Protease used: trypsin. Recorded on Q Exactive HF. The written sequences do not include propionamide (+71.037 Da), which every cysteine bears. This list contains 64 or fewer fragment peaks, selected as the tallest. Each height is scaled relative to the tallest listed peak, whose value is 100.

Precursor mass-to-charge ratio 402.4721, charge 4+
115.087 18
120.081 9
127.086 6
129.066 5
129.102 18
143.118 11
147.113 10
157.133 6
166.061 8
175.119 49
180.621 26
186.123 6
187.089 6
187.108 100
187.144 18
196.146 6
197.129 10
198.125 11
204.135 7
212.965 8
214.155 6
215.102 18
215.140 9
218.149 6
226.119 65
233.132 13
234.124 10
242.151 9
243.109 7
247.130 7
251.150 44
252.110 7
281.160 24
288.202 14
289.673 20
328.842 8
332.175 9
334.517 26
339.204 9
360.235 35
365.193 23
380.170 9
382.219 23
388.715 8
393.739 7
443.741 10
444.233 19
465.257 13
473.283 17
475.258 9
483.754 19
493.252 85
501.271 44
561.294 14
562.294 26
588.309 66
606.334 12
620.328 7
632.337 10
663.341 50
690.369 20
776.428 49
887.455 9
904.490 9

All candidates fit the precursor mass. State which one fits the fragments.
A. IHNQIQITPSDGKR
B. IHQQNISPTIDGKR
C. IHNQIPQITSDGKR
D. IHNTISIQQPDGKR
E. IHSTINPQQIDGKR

Choice C (IHNQIPQITSDGKR).

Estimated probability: 99%
Ion assignments: {"175.119": "y1", "180.621": "y3^2", "186.123": "internal GK", "187.144": "internal IT-CO", "197.129": "internal IT-H2O", "198.125": "internal PQ-CO", "214.155": "internal QI-CO", "215.140": "internal IT", "226.119": "internal PQ", "242.151": "internal QI", "243.109": "internal NQ", "247.130": "b4^2", "251.150": "b2", "252.110": "internal HN", "332.175": "y6^2", "334.517": "y9^3", "339.204": "internal QIP", "360.235": "y3", "365.193": "b3", "380.170": "internal HNQ", "388.715": "y7^2", "443.741": "y8-H2O^2", "444.233": "y8-NH3^2", "465.257": "a4", "475.258": "y4", "493.252": "b4", "501.271": "y9^2", "562.294": "y5", "606.334": "b5", "663.341": "y6", "776.428": "y7", "887.455": "y8-NH3", "904.490": "y8"}